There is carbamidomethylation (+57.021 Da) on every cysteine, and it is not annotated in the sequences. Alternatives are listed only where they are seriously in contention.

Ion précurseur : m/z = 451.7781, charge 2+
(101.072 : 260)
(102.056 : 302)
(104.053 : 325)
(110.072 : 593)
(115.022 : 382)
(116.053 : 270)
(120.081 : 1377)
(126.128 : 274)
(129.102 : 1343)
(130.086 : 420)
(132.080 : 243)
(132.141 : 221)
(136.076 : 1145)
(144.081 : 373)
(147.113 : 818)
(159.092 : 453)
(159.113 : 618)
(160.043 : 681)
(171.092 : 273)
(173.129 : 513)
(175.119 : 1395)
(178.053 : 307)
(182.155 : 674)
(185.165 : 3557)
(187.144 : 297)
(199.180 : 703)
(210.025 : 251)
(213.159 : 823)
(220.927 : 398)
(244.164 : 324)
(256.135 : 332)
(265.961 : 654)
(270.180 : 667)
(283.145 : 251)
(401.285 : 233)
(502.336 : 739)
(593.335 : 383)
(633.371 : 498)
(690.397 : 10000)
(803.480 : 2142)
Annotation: 175.12 (y_1+); 401.29 (y_3+); 502.34 (y_4+); 633.37 (y_5+); 690.40 (y_6+); 803.48 (y_7+); 213.16 (b_2+); 270.18 (b_3+); 185.17 (a_2+); 104.05 (immonium M)
ID: VLGMTLLR, probability 0.99
PTMs: none | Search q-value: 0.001

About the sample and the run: The proteins underwent trypsin digestion. Multiply charged fragments may be listed at their singly charged m/z, since the data were charge-deconvoluted.